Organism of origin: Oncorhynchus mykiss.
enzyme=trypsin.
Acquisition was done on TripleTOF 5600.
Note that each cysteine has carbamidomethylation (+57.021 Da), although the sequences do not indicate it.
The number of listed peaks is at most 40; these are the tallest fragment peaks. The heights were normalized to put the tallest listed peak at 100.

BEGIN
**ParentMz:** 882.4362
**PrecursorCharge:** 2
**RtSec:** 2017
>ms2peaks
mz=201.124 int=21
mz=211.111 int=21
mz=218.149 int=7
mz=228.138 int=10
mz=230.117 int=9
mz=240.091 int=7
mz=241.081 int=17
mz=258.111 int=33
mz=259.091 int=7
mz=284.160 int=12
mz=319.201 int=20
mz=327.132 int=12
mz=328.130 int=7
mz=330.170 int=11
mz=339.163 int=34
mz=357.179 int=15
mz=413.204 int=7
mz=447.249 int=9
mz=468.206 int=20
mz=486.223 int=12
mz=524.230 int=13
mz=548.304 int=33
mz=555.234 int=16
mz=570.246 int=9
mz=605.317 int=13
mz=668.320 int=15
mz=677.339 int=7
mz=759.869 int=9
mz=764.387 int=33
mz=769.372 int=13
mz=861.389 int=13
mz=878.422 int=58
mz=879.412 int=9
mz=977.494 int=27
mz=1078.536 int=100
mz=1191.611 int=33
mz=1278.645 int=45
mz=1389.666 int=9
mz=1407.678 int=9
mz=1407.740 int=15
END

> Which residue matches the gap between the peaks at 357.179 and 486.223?
The gap is 129.044, which matches glutamate (E), residue mass 129.043.

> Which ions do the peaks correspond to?
ion	m/z
y2 +AK	218.149
y3 +T	319.201
y4 +Q	447.249
y5 +T	548.304
y6 +E	677.339
y7 +S	764.387
y8 +N	878.422
y9 +V	977.494
y10 +T	1078.536
y11 +L	1191.611
y12 +S	1278.645
y13 +E	1407.678
b3 +EVQ	357.179
b4 +E	486.223
y8-NH3	861.389
y13-H2O	1389.666
y14-NH3 2+	759.869
b2-H2O	211.111
b3-H2O	339.163
b4-H2O	468.206
b5-H2O	555.234
b6-H2O	668.320
b7-H2O	769.372
a2	201.124

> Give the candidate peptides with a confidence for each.
EVQESLTVNSETQTAK, very strong

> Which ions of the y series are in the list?
y2, y3, y4, y5, y6, y7, y8, y9, y10, y11, y12 and y13.

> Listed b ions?
b3 and b4.

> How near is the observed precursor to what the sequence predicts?
The calculated m/z is 882.4365, so the error is -0.4 ppm.